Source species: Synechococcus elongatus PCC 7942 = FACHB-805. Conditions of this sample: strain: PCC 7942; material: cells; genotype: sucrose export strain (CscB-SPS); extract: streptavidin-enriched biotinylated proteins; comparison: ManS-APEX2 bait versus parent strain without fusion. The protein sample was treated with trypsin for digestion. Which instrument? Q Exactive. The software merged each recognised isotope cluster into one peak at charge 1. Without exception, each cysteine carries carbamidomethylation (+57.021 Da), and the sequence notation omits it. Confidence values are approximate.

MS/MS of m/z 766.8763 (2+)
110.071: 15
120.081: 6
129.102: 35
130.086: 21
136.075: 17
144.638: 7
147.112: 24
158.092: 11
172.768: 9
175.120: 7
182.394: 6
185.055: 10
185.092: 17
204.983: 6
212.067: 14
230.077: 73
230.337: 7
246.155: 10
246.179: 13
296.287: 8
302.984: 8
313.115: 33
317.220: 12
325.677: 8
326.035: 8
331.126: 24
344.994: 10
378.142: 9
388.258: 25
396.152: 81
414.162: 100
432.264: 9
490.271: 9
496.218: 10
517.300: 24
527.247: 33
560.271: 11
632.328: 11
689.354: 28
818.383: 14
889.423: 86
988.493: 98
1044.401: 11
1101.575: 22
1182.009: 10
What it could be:
- DNTTIVAEGN(+0.98)EAAVK: 0.99
Modifications: deamidation on N10
Elemental formula: C63H105N17O27
Precursor error: +1.0 ppm
Intensity explained: 68%
Peak annotations: y1-H2O (129.102) | y1-NH3 (130.086) | y1 (147.112) | b2-H2O (212.067) | b2 (230.077) | y2 (246.179) | b3-H2O (313.115) | y3 (317.220) | b3 (331.126) | y4 (388.258) | b4-H2O (414.162) | y5 (517.300) | b5-H2O (527.247) | y6 (632.328) | y7 (689.354) | y8 (818.383) | y9 (889.423) | y10 (988.493) | y11 (1101.575)